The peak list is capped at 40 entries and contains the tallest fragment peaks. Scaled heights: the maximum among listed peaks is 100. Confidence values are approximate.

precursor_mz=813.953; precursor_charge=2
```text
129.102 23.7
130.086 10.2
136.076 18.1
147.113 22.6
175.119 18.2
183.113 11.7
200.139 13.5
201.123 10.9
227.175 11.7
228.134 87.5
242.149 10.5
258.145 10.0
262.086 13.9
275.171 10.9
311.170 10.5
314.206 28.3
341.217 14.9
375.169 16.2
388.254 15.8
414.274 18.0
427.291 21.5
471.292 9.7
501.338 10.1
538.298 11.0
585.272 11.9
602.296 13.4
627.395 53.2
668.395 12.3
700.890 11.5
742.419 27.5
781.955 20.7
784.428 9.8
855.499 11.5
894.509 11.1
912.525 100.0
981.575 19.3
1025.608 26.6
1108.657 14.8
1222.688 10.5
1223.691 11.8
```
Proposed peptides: {"INLNM[+15.9949]IGLDGRPAVK": 0.99}
Modifications: oxidation on M5
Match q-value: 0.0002
Neutral mass: 1625.891 Da
Order taken from the database: I1-N2, N4-M5, G10-R11, P12-V14
Peak identities: 129.102 = y1-H2O+, 130.086 = y1-NH3+, 147.113 = y1+, 200.139 = a2+, 228.134 = b2+, 262.086 = internal NM[+15.9949], 341.217 = b3+, 375.169 = internal LNM[+15.9949], 414.274 = y4+, 538.298 = b5-CH4SO+, 585.272 = b5-NH3+, 602.296 = b5+, 627.395 = y6+, 742.419 = y7+, 781.955 = precursor-CH4SO++, 855.499 = y8+, 894.509 = y9-H2O+, 912.525 = y9+, 1025.608 = y10+, 1222.688 = y12-CH4SO+, 1223.691 = y12-CH4SO+ iso1

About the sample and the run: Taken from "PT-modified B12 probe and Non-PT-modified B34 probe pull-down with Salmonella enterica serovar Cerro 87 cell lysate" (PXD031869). Sample: Salmonella enterica subsp. enterica serovar Cerro. Sample conditions: strain: Cerro 87; material: cell lysate pull-down; medium: LB; treatment: PT-modified DNA probe B12 pull-down. Protease: trypsin. Instrument of acquisition: Q Exactive.